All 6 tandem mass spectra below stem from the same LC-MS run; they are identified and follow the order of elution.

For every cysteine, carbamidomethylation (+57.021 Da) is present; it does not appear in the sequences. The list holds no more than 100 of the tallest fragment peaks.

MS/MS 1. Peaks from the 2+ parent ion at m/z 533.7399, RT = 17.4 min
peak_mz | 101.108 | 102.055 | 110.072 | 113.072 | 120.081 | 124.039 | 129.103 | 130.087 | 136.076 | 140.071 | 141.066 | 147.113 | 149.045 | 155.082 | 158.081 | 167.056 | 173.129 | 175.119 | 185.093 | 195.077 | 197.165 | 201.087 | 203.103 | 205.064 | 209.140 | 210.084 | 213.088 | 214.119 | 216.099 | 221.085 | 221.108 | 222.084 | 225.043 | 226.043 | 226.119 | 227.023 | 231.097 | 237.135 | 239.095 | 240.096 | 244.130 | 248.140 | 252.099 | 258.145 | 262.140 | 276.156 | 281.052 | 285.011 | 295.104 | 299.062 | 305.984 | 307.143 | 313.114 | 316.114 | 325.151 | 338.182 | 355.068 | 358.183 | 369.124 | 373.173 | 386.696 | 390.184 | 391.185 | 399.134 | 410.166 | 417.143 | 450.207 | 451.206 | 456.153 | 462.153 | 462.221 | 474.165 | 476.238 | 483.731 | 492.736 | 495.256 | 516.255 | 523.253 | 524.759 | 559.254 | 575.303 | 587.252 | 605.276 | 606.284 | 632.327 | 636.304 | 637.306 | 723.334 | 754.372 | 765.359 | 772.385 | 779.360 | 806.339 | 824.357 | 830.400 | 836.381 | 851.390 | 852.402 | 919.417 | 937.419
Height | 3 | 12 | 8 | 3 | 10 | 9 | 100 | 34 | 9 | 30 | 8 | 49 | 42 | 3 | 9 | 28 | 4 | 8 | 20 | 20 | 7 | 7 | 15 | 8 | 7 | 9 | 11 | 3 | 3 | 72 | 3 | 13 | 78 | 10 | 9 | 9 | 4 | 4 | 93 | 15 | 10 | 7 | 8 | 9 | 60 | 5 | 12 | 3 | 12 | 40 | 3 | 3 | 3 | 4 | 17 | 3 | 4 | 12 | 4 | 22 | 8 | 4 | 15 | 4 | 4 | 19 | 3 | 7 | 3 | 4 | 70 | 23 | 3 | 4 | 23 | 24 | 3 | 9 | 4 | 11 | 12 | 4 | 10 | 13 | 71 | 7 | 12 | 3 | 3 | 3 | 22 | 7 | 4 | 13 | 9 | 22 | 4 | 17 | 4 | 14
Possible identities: {"ETGM[+15.9949]GIAEDK": "99%"}
Observed mass: 1065.465 Da; Residues the ladder does not order: E1-T2
Matched peaks: 101.108 [imm. K], 102.055 [a1], 129.103 [y1-H2O], 130.087 [y1-NH3], 147.113 [y1], 203.103 [a2], 213.088 [b2-H2O], 231.097 [b2], 244.130 [y2-H2O], 262.140 [y2], 316.114 [int(AED)], 358.183 [y7-CH4SO(2+)], 373.173 [y3-H2O], 390.184 [y7(2+)], 391.185 [y3], 417.143 [b4-H2O], 462.221 [y4], 474.165 [b5-H2O], 575.303 [y5], 587.252 [b6-H2O], 632.327 [y6], 772.385 [y8-CH4SO], 779.360 [y7], 836.381 [y8], 919.417 [y9-H2O]

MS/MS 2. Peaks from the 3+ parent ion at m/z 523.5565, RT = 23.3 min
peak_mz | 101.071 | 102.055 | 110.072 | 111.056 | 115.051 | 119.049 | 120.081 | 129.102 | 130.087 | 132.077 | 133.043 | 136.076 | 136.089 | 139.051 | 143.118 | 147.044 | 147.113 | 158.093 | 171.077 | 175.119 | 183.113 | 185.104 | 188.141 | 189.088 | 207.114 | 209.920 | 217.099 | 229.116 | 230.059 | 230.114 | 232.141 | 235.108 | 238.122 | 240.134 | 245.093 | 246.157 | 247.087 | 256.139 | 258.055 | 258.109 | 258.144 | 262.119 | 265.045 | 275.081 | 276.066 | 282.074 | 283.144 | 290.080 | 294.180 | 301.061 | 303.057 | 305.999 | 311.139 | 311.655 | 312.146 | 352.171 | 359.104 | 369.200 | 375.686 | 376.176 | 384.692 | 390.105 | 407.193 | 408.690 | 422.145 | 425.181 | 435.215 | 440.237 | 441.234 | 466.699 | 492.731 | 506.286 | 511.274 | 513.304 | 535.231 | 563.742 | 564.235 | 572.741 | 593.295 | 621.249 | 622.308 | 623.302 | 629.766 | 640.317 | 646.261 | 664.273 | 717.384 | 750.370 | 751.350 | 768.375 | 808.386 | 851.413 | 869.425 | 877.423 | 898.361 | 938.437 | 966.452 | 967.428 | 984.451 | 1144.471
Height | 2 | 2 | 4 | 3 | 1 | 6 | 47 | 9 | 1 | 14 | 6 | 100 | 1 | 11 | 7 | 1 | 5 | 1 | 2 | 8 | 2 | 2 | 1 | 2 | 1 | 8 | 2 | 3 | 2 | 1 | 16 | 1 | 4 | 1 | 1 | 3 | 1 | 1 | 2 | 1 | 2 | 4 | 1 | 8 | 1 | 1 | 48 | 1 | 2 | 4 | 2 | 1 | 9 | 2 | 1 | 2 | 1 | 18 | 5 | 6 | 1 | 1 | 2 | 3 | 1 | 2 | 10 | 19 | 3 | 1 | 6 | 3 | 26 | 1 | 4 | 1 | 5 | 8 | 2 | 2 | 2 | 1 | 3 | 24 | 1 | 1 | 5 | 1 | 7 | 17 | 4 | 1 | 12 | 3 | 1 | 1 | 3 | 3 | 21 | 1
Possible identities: {"YFNCDTQEAAHGR": "99%"}
Observed mass: 1567.648 Da; Residues the ladder does not order: Y1-F2
Matched peaks: 101.071 [imm. Q], 102.055 [imm. E], 110.072 [imm. H], 120.081 [imm. F], 133.043 [imm. C(cam)], 136.076 [imm. Y], 158.093 [y1-NH3], 175.119 [y1], 185.104 [y3(2+)], 230.114 [int(TQ)], 232.141 [y2], 247.087 [int(NC-CO)], 256.139 [y5(2+)], 258.109 [int(QE)], 262.119 [int(FN)], 275.081 [int(NC)], 276.066 [int(CD)], 283.144 [a2], 311.139 [b2], 311.655 [y6-H2O(2+)], 312.146 [y6-NH3(2+)], 352.171 [y3-NH3], 369.200 [y3], 375.686 [y7-H2O(2+)], 376.176 [y7-NH3(2+)], 384.692 [y7(2+)], 425.181 [b3], 435.215 [y8(2+)], 440.237 [y4], 492.731 [y9(2+)], 511.274 [y5], 563.742 [y10-H2O(2+)], 564.235 [y10-NH3(2+)], 572.741 [y10(2+)], 621.249 [y11-NH3(2+)], 622.308 [y6-H2O], 629.766 [y11(2+)], 640.317 [y6], 750.370 [y7-H2O], 751.350 [y7-NH3], 768.375 [y7], 851.413 [y8-H2O], 869.425 [y8], 967.428 [y9-NH3], 984.451 [y9], 1144.471 [y10]

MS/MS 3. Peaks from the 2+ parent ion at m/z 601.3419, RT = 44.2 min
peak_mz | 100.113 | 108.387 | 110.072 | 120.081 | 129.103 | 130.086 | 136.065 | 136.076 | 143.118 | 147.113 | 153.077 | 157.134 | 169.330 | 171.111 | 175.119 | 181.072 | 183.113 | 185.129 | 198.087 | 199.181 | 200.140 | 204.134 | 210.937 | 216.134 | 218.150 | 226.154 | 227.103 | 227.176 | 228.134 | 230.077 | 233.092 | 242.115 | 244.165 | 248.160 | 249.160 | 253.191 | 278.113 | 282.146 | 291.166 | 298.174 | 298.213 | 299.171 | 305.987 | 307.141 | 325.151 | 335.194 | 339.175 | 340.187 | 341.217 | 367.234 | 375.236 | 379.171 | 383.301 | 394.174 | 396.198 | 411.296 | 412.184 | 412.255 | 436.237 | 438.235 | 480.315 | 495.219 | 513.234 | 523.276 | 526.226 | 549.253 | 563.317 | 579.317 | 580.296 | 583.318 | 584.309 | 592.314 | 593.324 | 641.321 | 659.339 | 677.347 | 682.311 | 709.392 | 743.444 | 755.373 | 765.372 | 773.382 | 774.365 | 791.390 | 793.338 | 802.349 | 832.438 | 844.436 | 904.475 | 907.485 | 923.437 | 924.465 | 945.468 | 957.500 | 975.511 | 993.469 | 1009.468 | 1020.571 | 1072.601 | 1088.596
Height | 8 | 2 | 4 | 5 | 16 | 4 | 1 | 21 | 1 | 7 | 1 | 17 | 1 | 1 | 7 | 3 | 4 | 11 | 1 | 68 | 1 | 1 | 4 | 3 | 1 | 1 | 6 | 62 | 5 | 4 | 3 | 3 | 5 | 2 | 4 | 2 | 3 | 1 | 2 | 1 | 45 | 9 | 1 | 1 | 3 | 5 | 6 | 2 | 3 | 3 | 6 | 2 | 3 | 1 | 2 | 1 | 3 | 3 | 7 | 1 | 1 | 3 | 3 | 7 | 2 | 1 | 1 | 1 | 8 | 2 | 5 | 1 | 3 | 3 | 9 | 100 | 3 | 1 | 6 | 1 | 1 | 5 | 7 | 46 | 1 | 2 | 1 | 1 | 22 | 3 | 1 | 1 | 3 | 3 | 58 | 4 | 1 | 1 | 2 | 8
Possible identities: {"ILAINPGSTSTK": "99%"}
Observed mass: 1200.669 Da; Residues the ladder does not order: none
Matched peaks: 129.103 [y1-H2O], 130.086 [y1-NH3], 147.113 [y1], 157.134 [int(LA-CO)], 185.129 [int(LA)], 199.181 [a2], 200.140 [int(IN-CO)], 227.176 [b2], 228.134 [int(IN)], 242.115 [int(PGS)], 248.160 [y2], 298.213 [b3], 299.171 [int(AIN)], 335.194 [y3], 339.175 [y7(2+)], 383.301 [a4], 396.198 [y8(2+)], 411.296 [b4], 412.255 [int(LAIN)], 436.237 [y4], 523.276 [y5], 580.296 [y6], 659.339 [y7-H2O], 677.347 [y7], 773.382 [y8-H2O], 774.365 [y8-NH3], 791.390 [y8], 904.475 [y9], 957.500 [y10-H2O], 975.511 [y10], 1088.596 [y11]

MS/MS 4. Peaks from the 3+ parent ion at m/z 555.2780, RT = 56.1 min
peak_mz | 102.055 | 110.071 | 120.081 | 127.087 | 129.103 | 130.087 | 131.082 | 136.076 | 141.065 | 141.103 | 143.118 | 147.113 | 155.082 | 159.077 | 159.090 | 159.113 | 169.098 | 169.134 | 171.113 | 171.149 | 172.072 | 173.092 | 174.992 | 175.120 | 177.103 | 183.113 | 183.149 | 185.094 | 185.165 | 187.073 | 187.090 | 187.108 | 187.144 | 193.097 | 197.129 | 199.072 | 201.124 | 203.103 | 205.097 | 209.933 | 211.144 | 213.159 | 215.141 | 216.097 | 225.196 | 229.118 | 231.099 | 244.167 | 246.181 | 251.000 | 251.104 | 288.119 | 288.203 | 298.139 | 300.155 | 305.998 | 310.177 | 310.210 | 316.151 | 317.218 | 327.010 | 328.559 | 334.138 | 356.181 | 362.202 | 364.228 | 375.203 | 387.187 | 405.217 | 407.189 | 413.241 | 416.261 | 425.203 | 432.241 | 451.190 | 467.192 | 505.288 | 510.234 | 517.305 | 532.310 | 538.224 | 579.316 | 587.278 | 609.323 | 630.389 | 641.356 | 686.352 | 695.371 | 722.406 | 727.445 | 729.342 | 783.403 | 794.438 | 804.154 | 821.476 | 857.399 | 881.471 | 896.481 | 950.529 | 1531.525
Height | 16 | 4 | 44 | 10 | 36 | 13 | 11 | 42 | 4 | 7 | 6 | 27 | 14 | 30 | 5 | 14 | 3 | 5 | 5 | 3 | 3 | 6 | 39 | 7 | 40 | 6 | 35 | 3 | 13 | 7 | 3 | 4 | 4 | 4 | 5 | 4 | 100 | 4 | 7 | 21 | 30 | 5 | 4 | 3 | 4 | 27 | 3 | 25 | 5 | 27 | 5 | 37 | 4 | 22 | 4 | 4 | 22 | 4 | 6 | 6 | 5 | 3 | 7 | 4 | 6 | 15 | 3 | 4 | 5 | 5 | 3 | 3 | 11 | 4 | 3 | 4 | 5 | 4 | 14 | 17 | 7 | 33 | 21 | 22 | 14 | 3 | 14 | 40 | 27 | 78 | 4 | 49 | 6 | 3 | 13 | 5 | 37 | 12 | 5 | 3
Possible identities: {"TEGYSEGNVPLQTLR": "90%"}
Observed mass: 1662.812 Da; Residues the ladder does not order: T1-E2, E6-V9, Q12-T13
Matched peaks: 102.055 [imm. E], 136.076 [imm. Y], 175.120 [y1], 203.103 [a2], 231.099 [b2], 288.119 [b3], 288.203 [y2], 364.228 [y6(2+)], 451.190 [b4], 517.305 [y4], 538.224 [b5], 630.389 [y5], 727.445 [y6]

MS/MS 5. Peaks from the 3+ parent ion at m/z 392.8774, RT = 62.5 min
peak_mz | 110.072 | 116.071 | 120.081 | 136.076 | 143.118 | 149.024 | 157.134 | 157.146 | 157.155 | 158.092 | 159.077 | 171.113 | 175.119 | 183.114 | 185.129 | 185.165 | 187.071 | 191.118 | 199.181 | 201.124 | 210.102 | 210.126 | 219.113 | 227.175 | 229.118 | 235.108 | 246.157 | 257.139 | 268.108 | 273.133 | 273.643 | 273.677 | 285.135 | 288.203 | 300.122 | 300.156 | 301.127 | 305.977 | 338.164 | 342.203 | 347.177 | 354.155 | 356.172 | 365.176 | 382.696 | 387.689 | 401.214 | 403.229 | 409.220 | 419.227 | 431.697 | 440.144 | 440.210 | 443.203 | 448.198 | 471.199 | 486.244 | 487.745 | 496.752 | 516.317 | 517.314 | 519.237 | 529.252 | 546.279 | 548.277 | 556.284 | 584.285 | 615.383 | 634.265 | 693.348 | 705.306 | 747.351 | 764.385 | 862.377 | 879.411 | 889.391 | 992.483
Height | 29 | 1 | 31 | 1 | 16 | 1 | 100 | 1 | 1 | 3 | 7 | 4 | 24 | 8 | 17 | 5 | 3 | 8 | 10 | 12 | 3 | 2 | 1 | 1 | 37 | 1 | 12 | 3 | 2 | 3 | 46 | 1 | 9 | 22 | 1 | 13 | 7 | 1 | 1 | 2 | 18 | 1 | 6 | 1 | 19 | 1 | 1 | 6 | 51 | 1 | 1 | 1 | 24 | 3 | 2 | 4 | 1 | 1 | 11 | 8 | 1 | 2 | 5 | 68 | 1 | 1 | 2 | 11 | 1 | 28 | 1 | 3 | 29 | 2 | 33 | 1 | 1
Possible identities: {"ALLDAFHYAR": "99%"}
Observed mass: 1175.610 Da; Residues the ladder does not order: A1-L2
Matched peaks: 110.072 [imm. H], 120.081 [imm. F], 136.076 [imm. Y], 157.134 [a2], 158.092 [y1-NH3], 159.077 [int(DA-CO)], 175.119 [y1], 185.129 [b2], 187.071 [int(DA)], 191.118 [int(AF-CO)], 199.181 [int(LL-CO)], 201.124 [int(LD-CO)], 219.113 [int(AF)], 227.175 [int(LL)], 229.118 [int(LD)], 235.108 [int(YA)], 246.157 [y2], 257.139 [int(FH-CO)], 273.133 [int(HY-CO)], 273.643 [y4(2+)], 285.135 [int(FH)], 300.156 [int(LDA)], 301.127 [int(HY)], 342.203 [int(LLD)], 347.177 [y5(2+)], 356.172 [int(AFH)], 382.696 [y6(2+)], 409.220 [y3], 431.697 [y7-NH3(2+)], 440.210 [y7(2+)], 448.198 [int(FHY)], 471.199 [int(DAFH)], 487.745 [y8-H2O(2+)], 496.752 [y8(2+)], 519.237 [int(AFHY)], 529.252 [y4-NH3], 546.279 [y4], 693.348 [y5], 747.351 [y6-NH3], 764.385 [y6], 879.411 [y7]

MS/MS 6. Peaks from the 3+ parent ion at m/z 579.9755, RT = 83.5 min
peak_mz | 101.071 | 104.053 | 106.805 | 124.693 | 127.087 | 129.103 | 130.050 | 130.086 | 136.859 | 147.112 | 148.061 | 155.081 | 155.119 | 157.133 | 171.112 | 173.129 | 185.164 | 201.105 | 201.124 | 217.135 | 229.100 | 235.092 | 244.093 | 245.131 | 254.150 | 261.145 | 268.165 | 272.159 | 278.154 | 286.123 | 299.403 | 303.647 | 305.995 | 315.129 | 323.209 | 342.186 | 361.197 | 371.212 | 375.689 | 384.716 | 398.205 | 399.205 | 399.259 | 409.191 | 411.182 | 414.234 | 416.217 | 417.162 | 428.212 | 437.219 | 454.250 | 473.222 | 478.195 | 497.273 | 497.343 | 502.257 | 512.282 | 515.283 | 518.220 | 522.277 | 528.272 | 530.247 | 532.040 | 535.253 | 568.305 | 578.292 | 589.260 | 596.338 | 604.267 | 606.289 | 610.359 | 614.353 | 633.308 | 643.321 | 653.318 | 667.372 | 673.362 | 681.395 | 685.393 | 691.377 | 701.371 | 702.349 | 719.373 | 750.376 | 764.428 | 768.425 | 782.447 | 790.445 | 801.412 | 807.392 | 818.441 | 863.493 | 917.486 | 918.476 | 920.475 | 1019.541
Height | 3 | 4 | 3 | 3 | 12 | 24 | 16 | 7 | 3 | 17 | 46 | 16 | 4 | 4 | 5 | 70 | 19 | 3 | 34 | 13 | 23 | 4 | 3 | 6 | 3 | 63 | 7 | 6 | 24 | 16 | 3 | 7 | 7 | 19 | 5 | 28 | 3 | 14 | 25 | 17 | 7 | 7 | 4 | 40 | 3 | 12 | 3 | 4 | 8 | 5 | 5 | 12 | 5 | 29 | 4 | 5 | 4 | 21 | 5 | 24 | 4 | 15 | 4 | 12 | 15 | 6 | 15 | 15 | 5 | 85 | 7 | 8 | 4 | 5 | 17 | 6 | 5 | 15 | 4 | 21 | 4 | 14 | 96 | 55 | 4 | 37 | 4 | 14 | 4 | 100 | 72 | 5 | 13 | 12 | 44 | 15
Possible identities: {"KYDQAIVIGPMIMMK": "99%"}
Observed mass: 1736.905 Da; Residues the ladder does not order: K1-Q4
Matched peaks: 101.071 [imm. Q], 104.053 [imm. M], 127.087 [int(GP-CO)], 129.103 [y1-H2O], 130.086 [y1-NH3], 147.112 [y1], 155.081 [int(GP)], 171.112 [int(IG)], 201.105 [int(PM-CO)], 217.135 [int(MI-CO)], 229.100 [int(PM)], 244.093 [int(DQ)], 245.131 [int(MI)], 268.165 [int(IGP)], 278.154 [y2], 286.123 [int(GPM)], 303.647 [b5(2+)], 315.129 [int(DQA)], 342.186 [int(PMI)], 375.689 [y6(2+)], 399.205 [int(IGPM)], 409.191 [y3], 428.212 [int(DQAI)], 473.222 [int(PMIM)], 478.195 [int(YDQA)], 518.220 [b4-NH3], 522.277 [y4], 535.253 [b4], 578.292 [a5], 589.260 [b5-NH3], 604.267 [int(PMIMM)], 606.289 [b5], 653.318 [y5], 691.377 [a6], 702.349 [b6-NH3], 719.373 [b6], 750.376 [y6], 790.445 [a7], 801.412 [b7-NH3], 807.392 [y7], 818.441 [b7], 920.475 [y8], 1019.541 [y9]
Likely co-fragmented peptide: TVASGVVATIIE (2+), giving 148.061 [y1], 201.124 [b2], 261.145 [y2], 272.159 [b3], 416.217 [b5], 515.283 [b6], 614.353 [b7], 685.393 [b8]

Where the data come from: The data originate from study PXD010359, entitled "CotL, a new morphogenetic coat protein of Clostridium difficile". The sample is from Clostridioides difficile 630. The study characterises CotL, a spore coat protein of Clostridioides difficile needed for assembly of the spore coat and exosporium. Shotgun proteomics of purified spores was used to identify spore proteins. Only one run, from strain 630 spores, is deposited here. Recorded for this sample: strain: 630; material: spores; extract: total spore proteins, urea 8 M. For digestion, trypsin was used. Mass spectrometer Q Exactive HF, fragmentation HCD.